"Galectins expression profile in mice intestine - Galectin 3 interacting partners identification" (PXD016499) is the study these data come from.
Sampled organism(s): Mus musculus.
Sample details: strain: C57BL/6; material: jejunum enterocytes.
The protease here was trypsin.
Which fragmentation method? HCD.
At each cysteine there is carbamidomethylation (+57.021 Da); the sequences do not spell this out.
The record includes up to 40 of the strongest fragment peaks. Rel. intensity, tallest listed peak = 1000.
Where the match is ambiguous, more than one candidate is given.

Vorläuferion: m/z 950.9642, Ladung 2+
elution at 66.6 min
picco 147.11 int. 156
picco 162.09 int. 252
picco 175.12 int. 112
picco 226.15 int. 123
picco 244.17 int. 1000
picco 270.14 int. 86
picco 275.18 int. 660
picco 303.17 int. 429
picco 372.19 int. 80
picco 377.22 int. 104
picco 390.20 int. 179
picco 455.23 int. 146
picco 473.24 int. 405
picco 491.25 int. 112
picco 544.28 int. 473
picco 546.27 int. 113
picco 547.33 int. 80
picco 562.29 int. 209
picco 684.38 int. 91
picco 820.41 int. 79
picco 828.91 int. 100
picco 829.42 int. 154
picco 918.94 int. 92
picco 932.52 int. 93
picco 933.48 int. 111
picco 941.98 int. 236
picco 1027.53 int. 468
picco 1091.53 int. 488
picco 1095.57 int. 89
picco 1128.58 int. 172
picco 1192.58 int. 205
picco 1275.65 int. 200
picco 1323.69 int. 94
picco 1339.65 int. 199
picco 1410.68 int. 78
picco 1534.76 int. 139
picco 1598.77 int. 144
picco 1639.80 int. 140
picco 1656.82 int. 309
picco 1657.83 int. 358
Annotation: {"175.12": "y1", "275.18": "a2", "303.17": "b2", "372.19": "b3-H2O", "377.22": "y3", "390.20": "b3", "473.24": "b4-H2O", "491.25": "b4", "544.28": "b5-H2O", "546.27": "y9++", "562.29": "b5", "684.38": "y6", "1027.53": "y9-CH4SO", "1091.53": "y9", "1128.58": "y10-CH4SO", "1192.58": "y10", "1275.65": "y11-CH4SO", "1339.65": "y11", "1410.68": "y12", "1534.76": "y14-CH4SO", "1598.77": "y14"}
Sequences that fit:
1. [Delta:H(2)C(2)]-IYSTAFTPM[Oxidation]YHAVTTR (very likely, 85%)
Calculated mass: 1899.9189 Da
Share of listed intensity explained: 58%
Species: Mus musculus
Observed mass: 1899.914 Da
Order taken from the database: I1-Y2, P8-Y10, H11-V13